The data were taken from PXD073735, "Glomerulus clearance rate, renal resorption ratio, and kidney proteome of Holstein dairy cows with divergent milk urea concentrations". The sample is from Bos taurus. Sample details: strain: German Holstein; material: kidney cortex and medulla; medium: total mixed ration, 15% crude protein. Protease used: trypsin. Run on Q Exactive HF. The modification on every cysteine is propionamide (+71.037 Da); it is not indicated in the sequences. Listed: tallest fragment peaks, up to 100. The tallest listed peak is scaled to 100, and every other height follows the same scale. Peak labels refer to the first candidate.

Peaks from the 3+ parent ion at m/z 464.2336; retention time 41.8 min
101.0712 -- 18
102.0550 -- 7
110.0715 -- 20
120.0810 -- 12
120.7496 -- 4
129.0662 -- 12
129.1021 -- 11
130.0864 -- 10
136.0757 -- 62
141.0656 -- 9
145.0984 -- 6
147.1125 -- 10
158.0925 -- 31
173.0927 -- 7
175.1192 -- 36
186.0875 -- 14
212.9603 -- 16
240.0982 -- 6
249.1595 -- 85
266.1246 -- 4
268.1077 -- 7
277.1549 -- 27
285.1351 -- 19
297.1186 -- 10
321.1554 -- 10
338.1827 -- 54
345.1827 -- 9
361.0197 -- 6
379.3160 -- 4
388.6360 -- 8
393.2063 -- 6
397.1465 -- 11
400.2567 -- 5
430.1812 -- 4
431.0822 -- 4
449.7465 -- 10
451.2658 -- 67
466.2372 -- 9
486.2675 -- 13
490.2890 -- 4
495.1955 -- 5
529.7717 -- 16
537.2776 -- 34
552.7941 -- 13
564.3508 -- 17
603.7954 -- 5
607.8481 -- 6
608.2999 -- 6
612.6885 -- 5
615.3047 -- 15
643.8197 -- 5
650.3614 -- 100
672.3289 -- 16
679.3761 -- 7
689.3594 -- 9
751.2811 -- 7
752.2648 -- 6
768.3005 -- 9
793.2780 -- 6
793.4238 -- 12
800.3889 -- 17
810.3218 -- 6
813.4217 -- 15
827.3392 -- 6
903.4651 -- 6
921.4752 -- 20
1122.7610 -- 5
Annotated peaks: 175.1192 (y1 +R), 338.1827 (y2 +Y), 451.2658 (y3 +I), 564.3508 (y4 +L), 679.3761 (y5 +D), 793.4238 (y6 +N), 921.4752 (y7 +Q), 529.7717 (y8++ +H), 186.0875 (b2 +NA), 827.3392 (b7), 321.1554 (y2-NH3), 903.4651 (y7-H2O), 810.3218 (b7-NH3), 158.0925 (a2), 495.1955 (int. HQND), 101.0712 (immonium Q), 110.0715 (immonium H), 120.0810 (immonium F), 136.0757 (immonium Y)
Likeliest peptide: NAFHQNDLIYR, very high
Formula: C62H91N19O18
Theoretical neutral mass: 1389.6789 Da
Mass error: +0.0 ppm
Share of listed intensity explained: 40%
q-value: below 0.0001
Observed mass: 1389.679 Da
Order not shown by the fragments: N1-A2